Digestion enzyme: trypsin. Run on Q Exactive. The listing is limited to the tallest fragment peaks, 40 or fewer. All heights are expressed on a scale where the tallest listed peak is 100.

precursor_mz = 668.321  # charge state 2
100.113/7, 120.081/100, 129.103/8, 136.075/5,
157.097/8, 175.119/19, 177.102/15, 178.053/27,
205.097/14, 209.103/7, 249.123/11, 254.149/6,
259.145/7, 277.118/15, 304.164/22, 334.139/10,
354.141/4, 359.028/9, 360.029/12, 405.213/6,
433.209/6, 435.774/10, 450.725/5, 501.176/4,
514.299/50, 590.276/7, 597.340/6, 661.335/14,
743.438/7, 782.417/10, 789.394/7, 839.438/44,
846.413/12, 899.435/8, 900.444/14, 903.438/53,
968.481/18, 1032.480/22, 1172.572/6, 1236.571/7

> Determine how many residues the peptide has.
12 residues in total.

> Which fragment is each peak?
120.081 is imm(F); 129.103 is a2; 157.097 is b2; 175.119 is y1; 177.102 is GF-28 internal; 205.097 is GF internal; 249.123 is FE-28 internal; 277.118 is FE internal; 304.164 is b3; 334.139 is GFE internal; 405.213 is a4; 433.209 is b4; 514.299 is y4; 590.276 is y10^2+; 597.340 is y5-64; 661.335 is y5; 782.417 is y7-64; 789.394 is y6; 839.438 is y8-64; 846.413 is y7; 903.438 is y8; 968.481 is y9-64; 1032.480 is b10; 1172.572 is y11-64; 1236.571 is y11

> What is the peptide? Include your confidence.
VGFEGGQM(ox)PLQ(deam)R [90%]

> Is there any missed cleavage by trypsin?
No.

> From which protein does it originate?
Large ribosomal subunit protein uL15 (rplO, Q2SU46, Burkholderia thailandensis), residues 48 to 59.

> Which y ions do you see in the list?
y1, y4, y5, y6, y7, y8, y10 and y11.